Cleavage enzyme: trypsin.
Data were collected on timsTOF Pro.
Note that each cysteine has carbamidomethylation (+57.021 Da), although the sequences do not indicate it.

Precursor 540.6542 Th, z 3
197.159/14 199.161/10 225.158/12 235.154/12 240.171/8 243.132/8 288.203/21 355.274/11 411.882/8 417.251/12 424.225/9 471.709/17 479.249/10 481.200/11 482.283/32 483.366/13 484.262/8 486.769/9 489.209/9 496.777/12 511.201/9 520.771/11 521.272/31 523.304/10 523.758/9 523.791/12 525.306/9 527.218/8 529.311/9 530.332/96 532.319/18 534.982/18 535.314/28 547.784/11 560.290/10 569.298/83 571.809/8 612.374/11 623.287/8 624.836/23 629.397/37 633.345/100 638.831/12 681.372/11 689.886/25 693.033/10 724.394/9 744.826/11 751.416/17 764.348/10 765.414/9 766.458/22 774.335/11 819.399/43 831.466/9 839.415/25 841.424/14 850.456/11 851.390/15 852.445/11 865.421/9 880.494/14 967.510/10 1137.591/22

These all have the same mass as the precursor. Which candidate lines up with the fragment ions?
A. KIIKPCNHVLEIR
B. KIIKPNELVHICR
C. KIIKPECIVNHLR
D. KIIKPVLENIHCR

Choice A (KIIKPCNHVLEIR). The b and y ions that match come to 13 for A, 7 for B, 8 for C and 7 for D.

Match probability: 99%
Matched peaks: 225.158: b2-NH3, 288.203: y2, 355.274: b3, 417.251: y3, 483.366: b4, 520.771: y8 2+, 530.332: y4, 534.982: p-NH3 3+, 535.314: p-NH3 3+ isotope, 560.290: y9-H2O 2+, 569.298: y9 2+, 612.374: y5-NH3, 624.836: y10-NH3 2+, 629.397: y5, 633.345: y10 2+, 681.372: y11-NH3 2+, 689.886: y11 2+, 766.458: y6, 880.494: y7, 1137.591: y9